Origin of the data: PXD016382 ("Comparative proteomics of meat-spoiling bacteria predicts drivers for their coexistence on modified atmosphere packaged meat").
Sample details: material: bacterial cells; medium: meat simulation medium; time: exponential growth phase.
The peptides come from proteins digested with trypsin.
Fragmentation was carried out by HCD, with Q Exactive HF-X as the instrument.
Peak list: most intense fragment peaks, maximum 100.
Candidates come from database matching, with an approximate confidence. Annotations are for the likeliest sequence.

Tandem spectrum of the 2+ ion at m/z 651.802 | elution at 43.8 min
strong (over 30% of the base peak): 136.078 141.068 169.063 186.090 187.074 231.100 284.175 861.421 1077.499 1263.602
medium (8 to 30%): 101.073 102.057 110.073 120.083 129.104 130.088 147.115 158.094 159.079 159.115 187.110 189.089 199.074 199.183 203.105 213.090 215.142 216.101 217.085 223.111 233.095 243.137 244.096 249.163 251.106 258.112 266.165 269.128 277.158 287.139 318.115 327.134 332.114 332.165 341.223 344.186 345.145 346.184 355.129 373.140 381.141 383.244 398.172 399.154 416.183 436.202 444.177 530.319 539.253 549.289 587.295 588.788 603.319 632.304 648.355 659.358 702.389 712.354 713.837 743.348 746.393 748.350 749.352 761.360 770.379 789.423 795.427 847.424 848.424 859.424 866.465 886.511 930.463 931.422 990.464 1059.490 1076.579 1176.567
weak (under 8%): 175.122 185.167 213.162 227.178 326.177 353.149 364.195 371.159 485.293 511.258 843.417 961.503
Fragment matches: Y immonium at 136.078, b2 at 187.074, b2-H2O at 169.063, y5 at 712.354, y6 at 859.424, y7-CH4SO at 866.465, internal-AGE at 258.112, y7 at 930.463, y6-CH4SO at 795.427, b3 at 244.096, a2 at 159.079, y4 at 549.289, E immonium at 102.057, y5-CH4SO at 648.355, b4-H2O at 355.129, F immonium at 120.083, b4 at 373.140, y1-NH3 at 158.094, y3 at 436.202, a3 at 216.101, a4 at 345.145, b5 at 444.177, y1 at 175.122, y4-CH4SO at 485.293
Ranked matches: {"DAGEAFYLNM(ox)R": "99%"}
PTMs: oxidation on M10
Share of listed intensity explained: 27%
Cleavages seen: 8 of 10
Measured neutral mass: 1301.589 Da
Order not fixed by the main ion series: D1-A2, N9-M10
Likely co-fragmented peptide: ANTEIYSVSEDSEFVHK (3+), giving y1 at 147.115, b2 at 186.090, y2 at 284.175, b3 at 287.139, y3 at 383.244, b4 at 416.183, y4 at 530.319, y5 at 659.358, y6 at 746.393, y7 at 861.421, y8 at 990.464, y9 at 1077.499, y10 at 1176.567, y11 at 1263.602